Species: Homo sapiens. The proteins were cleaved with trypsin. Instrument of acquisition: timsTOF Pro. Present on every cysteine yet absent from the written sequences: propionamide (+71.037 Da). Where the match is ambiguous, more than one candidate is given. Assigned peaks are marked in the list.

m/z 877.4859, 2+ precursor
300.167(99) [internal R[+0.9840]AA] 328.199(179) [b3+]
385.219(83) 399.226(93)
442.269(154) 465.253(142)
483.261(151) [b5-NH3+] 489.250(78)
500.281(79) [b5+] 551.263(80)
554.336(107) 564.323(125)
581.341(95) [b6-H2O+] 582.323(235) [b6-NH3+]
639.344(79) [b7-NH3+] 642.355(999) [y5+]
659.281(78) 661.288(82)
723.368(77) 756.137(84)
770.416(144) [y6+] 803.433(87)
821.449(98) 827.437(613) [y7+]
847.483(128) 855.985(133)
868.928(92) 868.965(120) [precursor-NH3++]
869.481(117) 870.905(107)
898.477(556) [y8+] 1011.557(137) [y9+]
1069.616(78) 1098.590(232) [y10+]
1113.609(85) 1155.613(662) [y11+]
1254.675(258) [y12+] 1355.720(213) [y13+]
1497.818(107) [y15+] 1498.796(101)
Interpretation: VR[+0.9840]AATVGSLAGQPLQER (prob. 0.90)
Monoisotopic mass: 1752.9482 Da | Protein: Apolipoprotein E (APOE, P02649) | Position in protein: 208-224 | Organism: Homo sapiens | Measured neutral mass: 1752.957 Da | Order not shown by the fragments: V1-R2, P13-R17